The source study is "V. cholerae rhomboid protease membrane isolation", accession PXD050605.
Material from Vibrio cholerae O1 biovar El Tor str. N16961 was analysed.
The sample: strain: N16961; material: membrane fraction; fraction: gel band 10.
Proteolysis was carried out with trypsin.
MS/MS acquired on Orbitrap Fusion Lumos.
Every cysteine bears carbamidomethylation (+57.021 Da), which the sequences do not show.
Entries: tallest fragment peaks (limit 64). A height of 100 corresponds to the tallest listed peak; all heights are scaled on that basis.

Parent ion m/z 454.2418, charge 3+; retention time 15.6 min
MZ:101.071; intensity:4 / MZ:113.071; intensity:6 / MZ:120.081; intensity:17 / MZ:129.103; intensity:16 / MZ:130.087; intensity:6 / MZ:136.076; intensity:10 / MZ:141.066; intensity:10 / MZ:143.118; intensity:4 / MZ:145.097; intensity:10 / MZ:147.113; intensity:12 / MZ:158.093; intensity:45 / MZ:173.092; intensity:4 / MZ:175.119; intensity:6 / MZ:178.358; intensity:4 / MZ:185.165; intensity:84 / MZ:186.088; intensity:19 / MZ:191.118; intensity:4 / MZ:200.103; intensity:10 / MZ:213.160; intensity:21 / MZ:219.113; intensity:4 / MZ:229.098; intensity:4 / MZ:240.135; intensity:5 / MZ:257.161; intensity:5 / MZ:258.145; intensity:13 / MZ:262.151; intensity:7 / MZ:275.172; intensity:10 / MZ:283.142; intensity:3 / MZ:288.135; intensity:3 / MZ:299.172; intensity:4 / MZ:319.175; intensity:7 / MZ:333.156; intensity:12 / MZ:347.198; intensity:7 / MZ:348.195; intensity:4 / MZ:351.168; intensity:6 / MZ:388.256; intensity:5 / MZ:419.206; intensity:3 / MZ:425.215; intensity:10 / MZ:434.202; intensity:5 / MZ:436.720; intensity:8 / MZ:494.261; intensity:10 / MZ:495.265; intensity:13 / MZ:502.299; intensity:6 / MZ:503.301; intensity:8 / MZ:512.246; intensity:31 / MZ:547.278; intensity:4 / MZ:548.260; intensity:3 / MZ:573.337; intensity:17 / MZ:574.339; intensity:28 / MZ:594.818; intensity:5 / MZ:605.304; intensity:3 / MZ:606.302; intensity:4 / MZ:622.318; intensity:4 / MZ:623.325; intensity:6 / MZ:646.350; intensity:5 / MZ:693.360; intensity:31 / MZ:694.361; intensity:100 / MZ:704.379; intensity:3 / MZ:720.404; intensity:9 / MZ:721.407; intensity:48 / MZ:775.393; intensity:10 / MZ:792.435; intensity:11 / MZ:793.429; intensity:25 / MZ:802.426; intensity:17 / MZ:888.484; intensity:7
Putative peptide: TADGKIEVLDGSR
Match probability: 90%
Other contenders: nothing close
Modifications: none
Intensity explained: 14%
Backbone bonds with an ion: 9 of 12
Protein: ParB family protein (VC_A1114, Q9KKJ3)
Protein positions: 103-115
Taxon: Vibrio cholerae
Precursor neutral mass: 1359.704 Da
Residues the ladder does not order: T1-A2, D3-K5
Fragment ions:
MZ:101.071; intensity:4; ann:none / MZ:113.071; intensity:6; ann:none / MZ:120.081; intensity:17; ann:none / MZ:129.103; intensity:16; ann:none / MZ:130.087; intensity:6; ann:none / MZ:136.076; intensity:10; ann:none / MZ:141.066; intensity:10; ann:none / MZ:143.118; intensity:4; ann:none / MZ:145.097; intensity:10; ann:a2 / MZ:147.113; intensity:12; ann:none / MZ:158.093; intensity:45; ann:y1-NH3 / MZ:173.092; intensity:4; ann:b2 / MZ:175.119; intensity:6; ann:y1 / MZ:178.358; intensity:4; ann:none / MZ:185.165; intensity:84; ann:none / MZ:186.088; intensity:19; ann:none / MZ:191.118; intensity:4; ann:none / MZ:200.103; intensity:10; ann:none / MZ:213.160; intensity:21; ann:none / MZ:219.113; intensity:4; ann:none / MZ:229.098; intensity:4; ann:none / MZ:240.135; intensity:5; ann:none / MZ:257.161; intensity:5; ann:none / MZ:258.145; intensity:13; ann:none / MZ:262.151; intensity:7; ann:y2 / MZ:275.172; intensity:10; ann:none / MZ:283.142; intensity:3; ann:none / MZ:288.135; intensity:3; ann:none / MZ:299.172; intensity:4; ann:none / MZ:319.175; intensity:7; ann:y3 / MZ:333.156; intensity:12; ann:none / MZ:347.198; intensity:7; ann:none / MZ:348.195; intensity:4; ann:none / MZ:351.168; intensity:6; ann:none / MZ:388.256; intensity:5; ann:none / MZ:419.206; intensity:3; ann:none / MZ:425.215; intensity:10; ann:none / MZ:434.202; intensity:5; ann:y4 / MZ:436.720; intensity:8; ann:none / MZ:494.261; intensity:10; ann:none / MZ:495.265; intensity:13; ann:none / MZ:502.299; intensity:6; ann:none / MZ:503.301; intensity:8; ann:none / MZ:512.246; intensity:31; ann:none / MZ:547.278; intensity:4; ann:y5 / MZ:548.260; intensity:3; ann:none / MZ:573.337; intensity:17; ann:none / MZ:574.339; intensity:28; ann:none / MZ:594.818; intensity:5; ann:y11^2 / MZ:605.304; intensity:3; ann:none / MZ:606.302; intensity:4; ann:none / MZ:622.318; intensity:4; ann:none / MZ:623.325; intensity:6; ann:none / MZ:646.350; intensity:5; ann:y6 / MZ:693.360; intensity:31; ann:none / MZ:694.361; intensity:100; ann:none / MZ:704.379; intensity:3; ann:none / MZ:720.404; intensity:9; ann:none / MZ:721.407; intensity:48; ann:none / MZ:775.393; intensity:10; ann:y7 / MZ:792.435; intensity:11; ann:none / MZ:793.429; intensity:25; ann:none / MZ:802.426; intensity:17; ann:none / MZ:888.484; intensity:7; ann:y8